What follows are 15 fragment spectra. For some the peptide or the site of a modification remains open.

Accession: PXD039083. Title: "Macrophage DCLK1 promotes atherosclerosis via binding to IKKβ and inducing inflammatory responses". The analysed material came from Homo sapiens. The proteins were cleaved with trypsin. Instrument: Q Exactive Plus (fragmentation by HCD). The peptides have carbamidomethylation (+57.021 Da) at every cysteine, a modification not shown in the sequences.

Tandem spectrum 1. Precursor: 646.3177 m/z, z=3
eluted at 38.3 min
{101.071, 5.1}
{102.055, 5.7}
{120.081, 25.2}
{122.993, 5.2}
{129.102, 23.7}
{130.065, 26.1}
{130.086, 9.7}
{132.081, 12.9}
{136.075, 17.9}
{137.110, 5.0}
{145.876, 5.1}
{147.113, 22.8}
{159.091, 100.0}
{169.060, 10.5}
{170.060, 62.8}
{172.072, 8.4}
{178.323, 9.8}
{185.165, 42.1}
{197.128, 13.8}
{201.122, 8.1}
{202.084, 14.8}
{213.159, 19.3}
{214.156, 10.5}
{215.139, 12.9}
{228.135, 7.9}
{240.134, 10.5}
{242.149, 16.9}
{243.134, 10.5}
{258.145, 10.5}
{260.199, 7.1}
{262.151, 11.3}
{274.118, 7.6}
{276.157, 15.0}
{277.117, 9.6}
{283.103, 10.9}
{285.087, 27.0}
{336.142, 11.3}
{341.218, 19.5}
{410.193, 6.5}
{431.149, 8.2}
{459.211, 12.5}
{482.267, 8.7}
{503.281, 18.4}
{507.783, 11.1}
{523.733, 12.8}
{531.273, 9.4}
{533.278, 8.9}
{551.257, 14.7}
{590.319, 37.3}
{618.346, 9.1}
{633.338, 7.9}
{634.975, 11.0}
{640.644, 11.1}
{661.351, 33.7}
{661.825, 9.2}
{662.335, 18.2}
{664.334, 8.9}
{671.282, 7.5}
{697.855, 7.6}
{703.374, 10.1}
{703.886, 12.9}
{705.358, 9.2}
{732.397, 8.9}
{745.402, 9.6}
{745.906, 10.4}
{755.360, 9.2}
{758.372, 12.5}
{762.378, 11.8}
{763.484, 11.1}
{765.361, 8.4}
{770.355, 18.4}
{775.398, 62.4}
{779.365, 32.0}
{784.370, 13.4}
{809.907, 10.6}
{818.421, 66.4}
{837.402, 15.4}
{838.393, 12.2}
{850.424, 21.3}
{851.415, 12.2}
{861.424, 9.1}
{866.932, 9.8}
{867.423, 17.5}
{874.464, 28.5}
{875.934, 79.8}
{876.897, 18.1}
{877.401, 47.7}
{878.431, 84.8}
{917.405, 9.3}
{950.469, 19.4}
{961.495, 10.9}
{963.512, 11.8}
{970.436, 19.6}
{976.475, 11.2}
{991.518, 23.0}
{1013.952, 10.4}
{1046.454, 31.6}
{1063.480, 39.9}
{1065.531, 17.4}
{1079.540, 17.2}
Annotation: y1+ 147.113, y2+ 276.157, y4+ 503.281, y5+ 590.319, y6+ 661.351, y7+ 775.398, y8+ 874.464, y12++ 703.374, y14++ 818.421, y15++ 875.934, b8+ 1063.480, y1-H2O+ 129.102, y1-NH3+ 130.086, y2-H2O+ 258.145, y7-NH3+ 758.372, y14-NH3++ 809.907, y15-H2O++ 866.932, y15-NH3++ 867.423, b5-NH3+ 671.282, b5-NH3++ 336.142, b6-NH3+ 770.355, b7-NH3+ 917.405, b7-NH3++ 459.211, b8-NH3+ 1046.454, b8-NH3++ 523.733, a2+ 274.118, p-NH3+++ 640.644, int SN 202.084, int LE-CO 215.139, int NL 228.135, int LE 243.134, int FE 277.117, imm. E 102.055, imm. F 120.081, imm. W 159.091
Ranking:
#1 WDTERVFEVNASNLEK | 99%
Calculated monoisotopic mass: 1935.9327 Da
Error: -0.7 ppm
Residues the ladder does not order: T3-E4, R5-E8, N13-L14

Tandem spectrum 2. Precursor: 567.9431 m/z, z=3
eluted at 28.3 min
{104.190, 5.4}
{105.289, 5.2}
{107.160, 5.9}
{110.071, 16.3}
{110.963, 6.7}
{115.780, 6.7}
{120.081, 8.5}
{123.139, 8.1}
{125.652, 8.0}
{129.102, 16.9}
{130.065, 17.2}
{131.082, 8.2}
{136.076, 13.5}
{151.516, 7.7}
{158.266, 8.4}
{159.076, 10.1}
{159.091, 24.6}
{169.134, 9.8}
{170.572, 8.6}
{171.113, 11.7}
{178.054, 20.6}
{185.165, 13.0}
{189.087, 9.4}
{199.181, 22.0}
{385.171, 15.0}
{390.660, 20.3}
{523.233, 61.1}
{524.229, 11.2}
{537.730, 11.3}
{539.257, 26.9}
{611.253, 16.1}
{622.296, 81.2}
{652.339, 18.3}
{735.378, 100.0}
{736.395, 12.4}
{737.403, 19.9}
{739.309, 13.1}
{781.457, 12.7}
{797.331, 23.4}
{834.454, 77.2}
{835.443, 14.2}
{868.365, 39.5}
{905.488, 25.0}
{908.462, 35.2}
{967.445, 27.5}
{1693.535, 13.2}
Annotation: y4+ 523.233, y5+ 622.296, y6+ 735.378, y7+ 834.454, y8+ 905.488, b6+ 611.253, b7+ 797.331, b8+ 868.365, b9+ 967.445, b7-NH3++ 390.660, int AV 171.113, int TS 189.087, imm. H 110.071, imm. W 159.091
Ranking:
#1 SGHTNNWAVLVCTSR | 90%
Calculated monoisotopic mass: 1700.8053 Da
Error: +1.3 ppm
Residues the ladder does not order: S1-N6, C12-R15

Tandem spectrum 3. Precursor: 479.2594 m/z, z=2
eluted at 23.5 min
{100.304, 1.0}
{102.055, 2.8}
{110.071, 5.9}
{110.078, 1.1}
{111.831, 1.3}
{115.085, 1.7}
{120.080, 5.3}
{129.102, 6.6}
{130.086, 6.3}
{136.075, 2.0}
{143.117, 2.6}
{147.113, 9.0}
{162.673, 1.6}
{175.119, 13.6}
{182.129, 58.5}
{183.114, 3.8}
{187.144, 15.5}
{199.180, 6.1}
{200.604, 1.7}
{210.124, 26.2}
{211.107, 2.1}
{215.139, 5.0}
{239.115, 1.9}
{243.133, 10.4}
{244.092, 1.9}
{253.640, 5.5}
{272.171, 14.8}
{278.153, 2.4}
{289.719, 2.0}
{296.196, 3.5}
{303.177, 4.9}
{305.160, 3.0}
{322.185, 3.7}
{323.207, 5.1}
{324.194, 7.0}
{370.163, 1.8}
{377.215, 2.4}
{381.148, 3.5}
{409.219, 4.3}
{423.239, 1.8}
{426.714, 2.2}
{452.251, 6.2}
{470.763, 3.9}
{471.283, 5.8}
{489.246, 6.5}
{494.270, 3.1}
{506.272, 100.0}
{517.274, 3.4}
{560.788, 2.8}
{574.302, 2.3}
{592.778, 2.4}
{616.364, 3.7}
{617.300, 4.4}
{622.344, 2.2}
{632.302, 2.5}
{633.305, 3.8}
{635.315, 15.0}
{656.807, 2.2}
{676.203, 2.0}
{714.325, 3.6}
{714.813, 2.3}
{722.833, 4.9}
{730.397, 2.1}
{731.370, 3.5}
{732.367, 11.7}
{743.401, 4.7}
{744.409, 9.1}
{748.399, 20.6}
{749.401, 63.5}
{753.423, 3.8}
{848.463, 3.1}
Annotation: y1+ 175.119, y2+ 322.185, y3+ 409.219, y4+ 506.272, y4++ 253.640, b2+ 211.107, b3+ 324.194, b5+ 452.251, y2-NH3+ 305.160, y4-NH3+ 489.246, y6-NH3+ 617.300, a2+ 183.114, a3+ 296.196, imm. F 120.080
Ranking:
#1 [-17.0265]-QVLGAPSFR | 99%
Calculated monoisotopic mass: 956.5080 Da
Error: -3.9 ppm
Residues the ladder does not order: Q1-V2, G4-A5

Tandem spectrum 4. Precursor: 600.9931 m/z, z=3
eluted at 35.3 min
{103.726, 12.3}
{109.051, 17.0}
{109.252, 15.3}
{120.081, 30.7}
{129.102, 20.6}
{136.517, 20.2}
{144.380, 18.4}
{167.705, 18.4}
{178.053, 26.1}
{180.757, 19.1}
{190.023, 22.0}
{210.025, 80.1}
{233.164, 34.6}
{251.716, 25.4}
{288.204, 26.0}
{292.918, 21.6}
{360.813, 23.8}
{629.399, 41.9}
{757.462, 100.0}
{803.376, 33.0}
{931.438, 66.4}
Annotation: y2+ 288.204, y5+ 629.399, y6+ 757.462, b7+ 803.376, b8+ 931.438
Ranking:
#1 KGTQCVEQIQELVLR | 90%
Calculated monoisotopic mass: 1799.9564 Da
Error: +0.6 ppm
Residues the ladder does not order: K1-E7, E11-V13, L14-R15

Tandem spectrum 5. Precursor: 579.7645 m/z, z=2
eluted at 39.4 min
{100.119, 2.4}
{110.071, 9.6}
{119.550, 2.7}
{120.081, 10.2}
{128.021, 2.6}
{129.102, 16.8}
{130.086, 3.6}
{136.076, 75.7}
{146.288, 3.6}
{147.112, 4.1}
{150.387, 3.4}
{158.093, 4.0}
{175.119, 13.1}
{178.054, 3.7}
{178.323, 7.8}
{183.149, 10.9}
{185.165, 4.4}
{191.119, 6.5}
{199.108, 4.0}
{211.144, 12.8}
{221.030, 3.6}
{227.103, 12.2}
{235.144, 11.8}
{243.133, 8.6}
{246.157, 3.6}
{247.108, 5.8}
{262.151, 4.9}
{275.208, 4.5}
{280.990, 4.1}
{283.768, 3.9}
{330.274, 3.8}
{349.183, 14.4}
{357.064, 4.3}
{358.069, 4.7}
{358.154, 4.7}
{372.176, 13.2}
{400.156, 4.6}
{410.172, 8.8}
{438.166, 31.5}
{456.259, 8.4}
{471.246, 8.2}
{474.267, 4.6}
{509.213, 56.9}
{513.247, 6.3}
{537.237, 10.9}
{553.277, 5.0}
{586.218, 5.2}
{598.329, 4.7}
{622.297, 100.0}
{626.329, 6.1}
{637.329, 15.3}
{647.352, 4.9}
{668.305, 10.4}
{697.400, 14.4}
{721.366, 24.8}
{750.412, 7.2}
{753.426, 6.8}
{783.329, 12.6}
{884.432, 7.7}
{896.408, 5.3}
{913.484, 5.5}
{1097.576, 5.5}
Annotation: y1+ 175.119, y2+ 262.151, y3+ 349.183, y4+ 509.213, y5+ 622.297, y6+ 721.366, y7+ 884.432, b3+ 438.166, b4+ 537.237, y1-NH3+ 158.093, a2+ 247.108, a3+ 410.172, imm. Y 136.076
Ranking:
#1 [-17.0265]-QYYVLCSSR | 99%
Calculated monoisotopic mass: 1157.5175 Da
Error: -2.7 ppm
Residues the ladder does not order: Q1-Y2

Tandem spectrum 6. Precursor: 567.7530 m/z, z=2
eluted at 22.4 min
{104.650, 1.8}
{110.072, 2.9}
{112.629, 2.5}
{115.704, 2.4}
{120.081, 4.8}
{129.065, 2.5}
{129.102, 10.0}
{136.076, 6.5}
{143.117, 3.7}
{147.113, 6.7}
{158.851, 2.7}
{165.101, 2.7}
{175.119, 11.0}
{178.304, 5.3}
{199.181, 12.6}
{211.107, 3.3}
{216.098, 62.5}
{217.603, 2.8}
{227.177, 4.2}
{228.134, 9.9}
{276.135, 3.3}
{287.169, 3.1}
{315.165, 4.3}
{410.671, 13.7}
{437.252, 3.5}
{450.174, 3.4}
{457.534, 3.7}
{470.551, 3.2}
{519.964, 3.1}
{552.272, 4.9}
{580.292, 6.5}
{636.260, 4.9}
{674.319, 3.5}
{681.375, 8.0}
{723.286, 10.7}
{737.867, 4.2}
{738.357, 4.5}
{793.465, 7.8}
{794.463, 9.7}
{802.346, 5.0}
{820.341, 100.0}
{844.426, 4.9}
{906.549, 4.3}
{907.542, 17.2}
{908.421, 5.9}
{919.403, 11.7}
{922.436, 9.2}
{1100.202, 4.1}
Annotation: y1+ 175.119, y3+ 450.174, y4+ 636.260, y5+ 723.286, y6+ 820.341, y6++ 410.671, y7+ 919.403, b2+ 216.098, b3+ 315.165, y6-H2O+ 802.346, a3+ 287.169
Ranking:
#1 TNVPSWCDR | 99%
Calculated monoisotopic mass: 1133.4924 Da
Error: -0.8 ppm
Residues the ladder does not order: T1-N2, C7-D8

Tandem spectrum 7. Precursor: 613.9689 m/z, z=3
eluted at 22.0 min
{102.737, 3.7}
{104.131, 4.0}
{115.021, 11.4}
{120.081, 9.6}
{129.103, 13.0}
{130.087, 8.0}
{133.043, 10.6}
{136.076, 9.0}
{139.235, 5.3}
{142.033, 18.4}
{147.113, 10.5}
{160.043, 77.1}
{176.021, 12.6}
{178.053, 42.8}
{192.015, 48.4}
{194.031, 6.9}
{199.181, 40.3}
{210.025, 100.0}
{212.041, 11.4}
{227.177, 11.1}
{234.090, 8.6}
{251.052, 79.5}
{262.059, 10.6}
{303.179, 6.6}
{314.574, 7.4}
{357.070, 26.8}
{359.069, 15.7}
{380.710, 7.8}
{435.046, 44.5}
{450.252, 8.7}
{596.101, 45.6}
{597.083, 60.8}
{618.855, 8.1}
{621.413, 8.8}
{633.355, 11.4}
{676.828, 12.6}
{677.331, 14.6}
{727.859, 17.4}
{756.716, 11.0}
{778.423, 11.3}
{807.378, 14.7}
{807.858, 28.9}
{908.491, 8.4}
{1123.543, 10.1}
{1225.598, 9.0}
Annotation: y3+ 303.179, y4+ 450.252, y7+ 778.423, y10+ 1123.543, y13++ 676.828, y15++ 807.378, b2+ 227.177, y7-H2O++ 380.710, a2+ 199.181, imm. F 120.081, imm. C(cam) 133.043, y13++ M+1 677.331
Ranking:
#1 IICTGATSEEEAKFGAR | 90%
Calculated monoisotopic mass: 1838.8833 Da
Error: +0.9 ppm
Residues the ladder does not order: C3-T4, G5-T7, S8-E10, E11-K13, G15-R17

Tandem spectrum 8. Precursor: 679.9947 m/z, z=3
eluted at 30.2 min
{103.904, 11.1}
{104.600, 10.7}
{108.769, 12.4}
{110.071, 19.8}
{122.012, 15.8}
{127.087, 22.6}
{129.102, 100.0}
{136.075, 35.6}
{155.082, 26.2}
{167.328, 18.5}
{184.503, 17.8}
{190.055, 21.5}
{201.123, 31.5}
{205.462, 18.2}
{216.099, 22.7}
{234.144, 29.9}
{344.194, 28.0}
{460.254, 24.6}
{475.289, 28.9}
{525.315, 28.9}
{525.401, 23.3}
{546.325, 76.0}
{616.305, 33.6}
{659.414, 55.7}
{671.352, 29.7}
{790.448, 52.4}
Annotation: y2+ 234.144, y4+ 475.289, y5+ 546.325, y6+ 659.414, y7+ 790.448, b2+ 155.082, y1-H2O+ 129.102, y3-H2O+ 344.194, a2+ 127.087, int QS 216.099
Ranking:
#1 GPMSM[+15.9949]KEVDEQMLAIQSK | 45%
#2 GPM[+15.9949]SMKEVDEQMLAIQSK | 40%
Same sequence; the site is what is uncertain.

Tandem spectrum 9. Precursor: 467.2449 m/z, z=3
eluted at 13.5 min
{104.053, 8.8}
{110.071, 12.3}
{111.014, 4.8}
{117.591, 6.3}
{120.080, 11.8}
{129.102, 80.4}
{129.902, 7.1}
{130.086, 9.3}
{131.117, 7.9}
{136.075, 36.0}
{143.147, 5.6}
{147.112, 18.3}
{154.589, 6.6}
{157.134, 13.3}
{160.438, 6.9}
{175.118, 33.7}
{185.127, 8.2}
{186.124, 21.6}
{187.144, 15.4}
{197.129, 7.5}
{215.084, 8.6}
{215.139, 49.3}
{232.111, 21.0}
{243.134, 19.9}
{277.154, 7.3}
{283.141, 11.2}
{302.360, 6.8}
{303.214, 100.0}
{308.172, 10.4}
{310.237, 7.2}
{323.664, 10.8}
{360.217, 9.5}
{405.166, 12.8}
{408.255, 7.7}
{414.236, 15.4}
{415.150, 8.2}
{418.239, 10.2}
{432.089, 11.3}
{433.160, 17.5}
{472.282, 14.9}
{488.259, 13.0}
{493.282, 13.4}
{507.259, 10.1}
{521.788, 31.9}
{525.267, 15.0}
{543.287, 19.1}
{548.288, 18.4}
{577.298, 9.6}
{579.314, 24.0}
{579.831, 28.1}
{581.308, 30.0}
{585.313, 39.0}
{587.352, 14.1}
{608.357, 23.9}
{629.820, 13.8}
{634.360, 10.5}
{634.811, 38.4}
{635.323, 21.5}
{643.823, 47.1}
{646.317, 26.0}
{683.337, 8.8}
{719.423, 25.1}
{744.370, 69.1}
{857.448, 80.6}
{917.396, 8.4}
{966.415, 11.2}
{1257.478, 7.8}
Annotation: y1+ 175.118, y2+ 303.214, y3+ 418.239, y4+ 581.308, y5+ 744.370, y6+ 857.448, y7++ 493.282, y8++ 521.788, y10++ 643.823, b2+ 243.134, b5+ 543.287, y10-H2O++ 634.811, b5-H2O+ 525.267, a2+ 215.139, int GK 186.124, int LY 277.154, int DGKL 414.236, imm. Y 136.075
Ranking:
#1 IEDGKLYYDKR | 99%
Calculated monoisotopic mass: 1398.7143 Da
Error: -1.0 ppm
Residues the ladder does not order: none

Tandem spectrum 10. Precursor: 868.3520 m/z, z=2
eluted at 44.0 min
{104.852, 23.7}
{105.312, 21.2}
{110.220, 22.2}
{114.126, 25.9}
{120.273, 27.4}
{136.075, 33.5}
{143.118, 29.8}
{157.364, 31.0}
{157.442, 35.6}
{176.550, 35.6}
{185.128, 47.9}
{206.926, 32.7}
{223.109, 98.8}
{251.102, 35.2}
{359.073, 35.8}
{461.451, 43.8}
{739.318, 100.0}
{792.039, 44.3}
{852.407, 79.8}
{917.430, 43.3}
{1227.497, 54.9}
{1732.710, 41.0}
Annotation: y6+ 739.318, y7+ 852.407, y10+ 1227.497, b2+ 251.102, a2+ 223.109, int IA 185.128, imm. Y 136.075
Ranking:
#1 SYEEDMEIAEGCFR | 90%
Calculated monoisotopic mass: 1734.6865 Da
Error: +1.7 ppm
Residues the ladder does not order: S1-Y2, D5-E7, A9-R14

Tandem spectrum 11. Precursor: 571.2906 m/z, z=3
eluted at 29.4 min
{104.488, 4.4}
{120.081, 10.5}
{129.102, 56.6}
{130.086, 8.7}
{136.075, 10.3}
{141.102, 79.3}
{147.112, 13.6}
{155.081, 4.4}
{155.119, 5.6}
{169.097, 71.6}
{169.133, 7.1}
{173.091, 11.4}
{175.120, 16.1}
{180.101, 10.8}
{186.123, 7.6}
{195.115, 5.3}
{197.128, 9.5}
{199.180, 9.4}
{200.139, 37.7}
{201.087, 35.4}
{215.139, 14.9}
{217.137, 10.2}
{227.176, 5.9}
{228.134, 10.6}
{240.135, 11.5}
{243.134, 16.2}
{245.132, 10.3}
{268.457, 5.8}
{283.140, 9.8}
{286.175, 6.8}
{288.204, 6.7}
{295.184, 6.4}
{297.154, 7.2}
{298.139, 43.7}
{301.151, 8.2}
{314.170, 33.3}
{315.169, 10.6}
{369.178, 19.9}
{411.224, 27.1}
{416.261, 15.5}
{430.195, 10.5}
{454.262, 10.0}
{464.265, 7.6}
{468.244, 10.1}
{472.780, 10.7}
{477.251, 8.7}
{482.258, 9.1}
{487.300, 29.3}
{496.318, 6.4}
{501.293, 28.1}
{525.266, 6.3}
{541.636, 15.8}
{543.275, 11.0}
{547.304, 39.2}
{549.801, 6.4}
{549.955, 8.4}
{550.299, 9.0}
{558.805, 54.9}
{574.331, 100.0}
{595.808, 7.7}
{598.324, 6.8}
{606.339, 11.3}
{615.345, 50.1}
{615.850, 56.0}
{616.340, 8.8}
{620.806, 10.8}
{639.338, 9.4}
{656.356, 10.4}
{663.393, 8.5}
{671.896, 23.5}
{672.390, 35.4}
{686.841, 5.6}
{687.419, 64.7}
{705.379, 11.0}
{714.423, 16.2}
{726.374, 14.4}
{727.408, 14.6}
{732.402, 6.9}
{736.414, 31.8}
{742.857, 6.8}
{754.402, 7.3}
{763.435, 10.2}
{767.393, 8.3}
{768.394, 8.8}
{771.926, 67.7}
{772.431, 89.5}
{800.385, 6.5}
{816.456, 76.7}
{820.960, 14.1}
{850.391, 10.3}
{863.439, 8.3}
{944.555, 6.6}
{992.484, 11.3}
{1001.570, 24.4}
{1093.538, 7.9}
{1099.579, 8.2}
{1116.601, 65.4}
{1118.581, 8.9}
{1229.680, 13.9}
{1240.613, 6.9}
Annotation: y1+ 147.112, y6+ 705.379, y8++ 468.244, y9+ 992.484, y10+ 1093.538, y11+ 1240.613, y11++ 620.806, y13++ 742.857, b2+ 228.134, y1-H2O+ 129.102, y1-NH3+ 130.086, a2+ 200.139, imm. F 120.081
Ranking:
#1 NILMFTGETEATKEK | 90%
Calculated monoisotopic mass: 1710.8498 Da
Error: +0.1 ppm
Residues the ladder does not order: N1-I2, L3-M4, E8-T9, E10-E14

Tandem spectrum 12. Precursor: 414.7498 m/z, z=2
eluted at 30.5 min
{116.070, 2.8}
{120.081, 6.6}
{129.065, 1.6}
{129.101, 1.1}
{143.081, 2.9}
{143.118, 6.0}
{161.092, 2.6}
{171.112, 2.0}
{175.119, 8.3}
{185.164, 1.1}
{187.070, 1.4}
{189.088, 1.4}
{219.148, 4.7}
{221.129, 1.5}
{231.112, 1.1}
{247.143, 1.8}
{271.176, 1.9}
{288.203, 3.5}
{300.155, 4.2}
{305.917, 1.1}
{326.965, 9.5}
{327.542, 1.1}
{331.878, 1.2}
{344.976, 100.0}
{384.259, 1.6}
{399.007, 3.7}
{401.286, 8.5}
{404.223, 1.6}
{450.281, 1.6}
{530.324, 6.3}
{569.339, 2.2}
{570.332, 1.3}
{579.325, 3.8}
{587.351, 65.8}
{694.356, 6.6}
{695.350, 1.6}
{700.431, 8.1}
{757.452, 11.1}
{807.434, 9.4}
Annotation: y1+ 175.119, y2+ 288.203, y3+ 401.286, y5+ 587.351, y6+ 700.431, y2-NH3+ 271.176, y3-NH3+ 384.259, y5-H2O+ 569.339, int LEG 300.155
Ranking:
#1 QLEGILR | 95%
Calculated monoisotopic mass: 827.4865 Da
Error: -1.8 ppm
Residues the ladder does not order: E3-G4

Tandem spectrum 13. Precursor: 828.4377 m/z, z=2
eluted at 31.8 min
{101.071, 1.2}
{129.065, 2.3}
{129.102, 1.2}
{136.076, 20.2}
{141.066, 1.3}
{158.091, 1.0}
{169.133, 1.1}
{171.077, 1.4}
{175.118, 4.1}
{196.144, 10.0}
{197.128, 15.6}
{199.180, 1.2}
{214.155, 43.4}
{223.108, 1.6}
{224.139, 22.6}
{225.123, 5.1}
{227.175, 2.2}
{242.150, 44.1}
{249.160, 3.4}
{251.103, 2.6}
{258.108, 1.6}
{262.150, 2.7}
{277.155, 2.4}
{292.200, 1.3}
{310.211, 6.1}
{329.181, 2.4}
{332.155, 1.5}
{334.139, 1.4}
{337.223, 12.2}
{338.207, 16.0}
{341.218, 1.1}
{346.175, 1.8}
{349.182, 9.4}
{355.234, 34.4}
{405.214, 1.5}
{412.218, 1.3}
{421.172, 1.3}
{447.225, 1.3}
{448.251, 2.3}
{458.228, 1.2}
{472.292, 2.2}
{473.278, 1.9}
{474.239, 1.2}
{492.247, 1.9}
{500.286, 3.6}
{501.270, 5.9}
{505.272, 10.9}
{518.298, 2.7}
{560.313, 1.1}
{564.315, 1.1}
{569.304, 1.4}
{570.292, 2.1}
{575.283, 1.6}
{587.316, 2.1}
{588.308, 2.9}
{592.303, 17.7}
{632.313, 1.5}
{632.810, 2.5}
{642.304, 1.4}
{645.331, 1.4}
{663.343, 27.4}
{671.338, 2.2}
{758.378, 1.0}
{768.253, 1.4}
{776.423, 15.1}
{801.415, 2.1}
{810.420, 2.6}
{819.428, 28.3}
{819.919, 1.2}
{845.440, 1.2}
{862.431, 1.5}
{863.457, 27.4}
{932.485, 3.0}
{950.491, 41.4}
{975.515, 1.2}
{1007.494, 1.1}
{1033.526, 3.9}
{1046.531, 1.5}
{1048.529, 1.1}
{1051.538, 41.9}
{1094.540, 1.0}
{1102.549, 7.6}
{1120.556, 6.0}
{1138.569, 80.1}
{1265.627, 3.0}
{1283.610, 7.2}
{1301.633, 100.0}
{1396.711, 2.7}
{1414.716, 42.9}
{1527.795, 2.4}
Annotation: y1+ 175.118, y4+ 518.298, y11+ 1301.633, y12+ 1414.716, y13+ 1527.795, b2+ 242.150, b3+ 355.234, b10+ 1138.569, y1-NH3+ 158.091, y4-H2O+ 500.286, y4-NH3+ 501.270, y11-H2O+ 1283.610, y11-H2O++ 642.304, y12-H2O+ 1396.711, b2-H2O+ 224.139, b2-NH3+ 225.123, b3-H2O+ 337.223, b3-NH3+ 338.207, b9-H2O+ 1007.494, b10-H2O+ 1120.556, a1+ 101.071, a2+ 214.155, p-H2O++ 819.428, p-NH3++ 819.919, int IL-CO 199.180, int IL 227.175
Ranking:
#1 QILDTPEMPLEITR | 90%
Calculated monoisotopic mass: 1654.8600 Da
Error: +0.5 ppm
Residues the ladder does not order: D4-L10, E11-T13

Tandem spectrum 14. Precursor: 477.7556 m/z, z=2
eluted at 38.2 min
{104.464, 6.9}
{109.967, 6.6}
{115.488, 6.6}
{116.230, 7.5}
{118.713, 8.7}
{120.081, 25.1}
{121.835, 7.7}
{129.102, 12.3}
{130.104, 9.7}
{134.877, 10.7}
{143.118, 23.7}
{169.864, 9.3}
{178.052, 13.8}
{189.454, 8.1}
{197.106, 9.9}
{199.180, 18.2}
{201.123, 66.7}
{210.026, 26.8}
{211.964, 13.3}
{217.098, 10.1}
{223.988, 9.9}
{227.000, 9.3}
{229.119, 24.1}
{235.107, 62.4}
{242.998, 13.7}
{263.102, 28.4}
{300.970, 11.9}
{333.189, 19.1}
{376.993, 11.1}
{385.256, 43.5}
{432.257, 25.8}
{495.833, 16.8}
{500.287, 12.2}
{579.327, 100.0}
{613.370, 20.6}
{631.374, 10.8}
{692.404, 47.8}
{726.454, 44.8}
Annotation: y3+ 333.189, y4+ 432.257, y5+ 579.327, y6+ 692.404, b2+ 263.102, a2+ 235.107, imm. F 120.081
Ranking:
#1 DFIFVSAR | 98%
Calculated monoisotopic mass: 953.4971 Da
Error: -0.4 ppm
Residues the ladder does not order: D1-F2, S6-R8

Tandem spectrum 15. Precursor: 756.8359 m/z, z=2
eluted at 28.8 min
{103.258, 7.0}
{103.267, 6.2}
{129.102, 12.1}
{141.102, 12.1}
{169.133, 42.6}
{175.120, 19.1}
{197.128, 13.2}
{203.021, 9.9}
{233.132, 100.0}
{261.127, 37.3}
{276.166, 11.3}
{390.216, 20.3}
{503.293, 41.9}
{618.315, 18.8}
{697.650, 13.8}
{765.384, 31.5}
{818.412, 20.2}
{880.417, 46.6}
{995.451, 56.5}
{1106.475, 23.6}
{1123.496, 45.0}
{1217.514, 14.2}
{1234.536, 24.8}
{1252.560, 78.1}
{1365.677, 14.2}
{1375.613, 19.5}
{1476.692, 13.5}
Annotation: y1+ 175.120, y2+ 276.166, y3+ 390.216, y4+ 503.293, y5+ 618.315, y6+ 765.384, y7+ 880.417, y8+ 995.451, y9+ 1123.496, y10+ 1252.560, b2+ 261.127, y9-NH3+ 1106.475, y10-H2O+ 1234.536, b2-CH4SO+ 197.128, a2+ 233.132
Ranking:
#1 M[+15.9949]IEQDDFDINTR | 99%
Calculated monoisotopic mass: 1511.6562 Da
Error: +0.7 ppm
Residues the ladder does not order: M1-I2